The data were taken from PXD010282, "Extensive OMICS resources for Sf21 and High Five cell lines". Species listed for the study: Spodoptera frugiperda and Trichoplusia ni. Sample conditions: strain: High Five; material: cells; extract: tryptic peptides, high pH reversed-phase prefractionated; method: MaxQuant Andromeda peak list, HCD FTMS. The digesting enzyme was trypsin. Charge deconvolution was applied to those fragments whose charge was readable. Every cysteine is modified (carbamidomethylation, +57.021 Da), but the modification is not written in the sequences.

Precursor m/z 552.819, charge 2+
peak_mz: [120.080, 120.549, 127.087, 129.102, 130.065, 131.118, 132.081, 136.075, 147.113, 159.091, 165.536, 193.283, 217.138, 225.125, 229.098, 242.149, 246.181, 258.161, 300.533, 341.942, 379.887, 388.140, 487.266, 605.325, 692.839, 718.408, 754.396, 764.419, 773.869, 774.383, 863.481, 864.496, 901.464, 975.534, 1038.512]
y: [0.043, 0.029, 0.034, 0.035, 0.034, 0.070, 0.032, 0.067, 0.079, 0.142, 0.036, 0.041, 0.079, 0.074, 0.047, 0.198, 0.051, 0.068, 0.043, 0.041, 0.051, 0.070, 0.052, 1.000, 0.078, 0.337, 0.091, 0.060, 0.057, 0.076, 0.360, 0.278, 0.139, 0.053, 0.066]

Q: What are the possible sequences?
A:
* LQVEEFLVK - 95%

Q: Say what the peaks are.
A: 147.113: y1; 246.181: y2; 764.419: y6; 863.481: y7; 242.149: b2; 129.102: y1-H2O; 487.266: y8-H2O^2+; 225.125: b2-NH3; 120.080: imm. F

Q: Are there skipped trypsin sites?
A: Missed cleavages: none.

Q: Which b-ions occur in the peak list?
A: b2.